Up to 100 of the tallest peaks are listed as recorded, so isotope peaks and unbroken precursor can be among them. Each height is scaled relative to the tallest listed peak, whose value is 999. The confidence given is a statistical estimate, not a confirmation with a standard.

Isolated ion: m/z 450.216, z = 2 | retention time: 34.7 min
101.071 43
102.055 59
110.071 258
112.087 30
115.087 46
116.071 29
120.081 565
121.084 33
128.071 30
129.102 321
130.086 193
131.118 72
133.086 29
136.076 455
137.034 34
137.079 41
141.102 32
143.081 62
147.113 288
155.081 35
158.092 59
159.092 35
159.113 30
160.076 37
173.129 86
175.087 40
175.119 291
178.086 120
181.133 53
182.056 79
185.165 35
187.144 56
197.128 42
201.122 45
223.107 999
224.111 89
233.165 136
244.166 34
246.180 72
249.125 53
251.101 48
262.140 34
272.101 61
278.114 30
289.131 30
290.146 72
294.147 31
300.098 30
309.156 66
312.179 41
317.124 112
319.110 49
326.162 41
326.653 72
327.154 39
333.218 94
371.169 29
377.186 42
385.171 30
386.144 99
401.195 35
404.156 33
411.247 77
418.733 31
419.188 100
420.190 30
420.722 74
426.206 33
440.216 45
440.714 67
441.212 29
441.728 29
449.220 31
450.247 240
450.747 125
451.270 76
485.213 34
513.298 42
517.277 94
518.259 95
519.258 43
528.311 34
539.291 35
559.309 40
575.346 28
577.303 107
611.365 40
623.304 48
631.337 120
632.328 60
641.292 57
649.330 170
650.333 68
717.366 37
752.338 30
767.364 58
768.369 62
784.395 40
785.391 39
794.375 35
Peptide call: SYNW[Oxidation]SVK
Confidence in the match: about even
Other candidates: none close
Measured neutral mass: 898.417 Da
Assigned peaks:
223.107 → a2
136.076 → Y immonium
129.102 → y1-H2O
147.113 → y1
130.086 → y1-NH3
649.330 → y5
386.144 → internal-NW[Oxidation]S-H2O
518.259 → y4-NH3
517.277 → y4-H2O
333.218 → y3
224.111 → a2 iso1
246.180 → y2
650.333 → y5 iso1
251.101 → b2
519.258 → y4-NH3 iso1
137.079 → Y immonium iso1
159.092 → W immonium
794.375 → y6-H2O
404.156 → internal-NW[Oxidation]S

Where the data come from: The sample was obtained from Drosophila melanogaster. Digestion: trypsin. For these measurements the instrument was Q Exactive and fragmentation was done by HCD.